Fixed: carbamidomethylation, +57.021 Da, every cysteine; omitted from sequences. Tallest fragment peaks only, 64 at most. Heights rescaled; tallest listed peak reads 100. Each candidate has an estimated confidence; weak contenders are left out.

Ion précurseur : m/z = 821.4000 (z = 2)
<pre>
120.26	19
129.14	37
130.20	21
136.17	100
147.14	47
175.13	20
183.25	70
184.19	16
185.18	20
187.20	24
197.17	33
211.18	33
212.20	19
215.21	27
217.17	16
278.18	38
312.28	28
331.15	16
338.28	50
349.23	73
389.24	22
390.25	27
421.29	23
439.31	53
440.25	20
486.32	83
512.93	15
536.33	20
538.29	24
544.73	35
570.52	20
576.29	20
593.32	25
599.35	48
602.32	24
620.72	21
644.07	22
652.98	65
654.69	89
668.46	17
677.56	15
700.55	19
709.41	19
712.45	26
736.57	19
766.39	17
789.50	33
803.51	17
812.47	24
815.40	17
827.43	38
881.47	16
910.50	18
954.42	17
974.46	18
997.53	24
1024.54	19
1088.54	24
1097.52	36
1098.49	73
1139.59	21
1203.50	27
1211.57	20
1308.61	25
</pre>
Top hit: (pyro)-QLLTDNM(ox)DILHAMK, toss-up, 50%; or (pyro)-QILTDNM(ox)DILHAMK, toss-up, 50%
Peak identities, taking the likeliest candidate: y1-H2O = 129.14; y1 = 147.14; a2 = 197.17; y2 = 278.18; y3-H2O = 331.15; b3 = 338.28; y3 = 349.23; b4-H2O = 421.29; b4 = 439.31; b4 isotope = 440.25; y4 = 486.32; b5-H2O = 536.33; y9++ = 544.73; y5 = 599.35; y10++ = 602.32; y11++ = 652.98; b6 = 668.46; y12-H2O++ = 700.55; y12++ = 709.41; y6 = 712.45; p-H2O++ = 812.47; b7 = 815.40; y7 = 827.43; y8 = 974.46; y9 = 1088.54; b10-NH3 = 1139.59; y10 = 1203.50

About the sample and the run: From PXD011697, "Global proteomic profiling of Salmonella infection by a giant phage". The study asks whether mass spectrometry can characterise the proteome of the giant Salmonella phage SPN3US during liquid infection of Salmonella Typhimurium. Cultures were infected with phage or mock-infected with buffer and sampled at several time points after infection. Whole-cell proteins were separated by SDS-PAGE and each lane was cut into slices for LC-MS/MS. Recorded for this sample: organism: Salmonella enterica serovar Typhimurium; material: cells; medium: M9CA medium with glucose. Proteolysis: trypsin. Data acquired on Orbitrap Fusion Lumos. Fragments were measured at unit resolution, so match them within 0.5 m/z.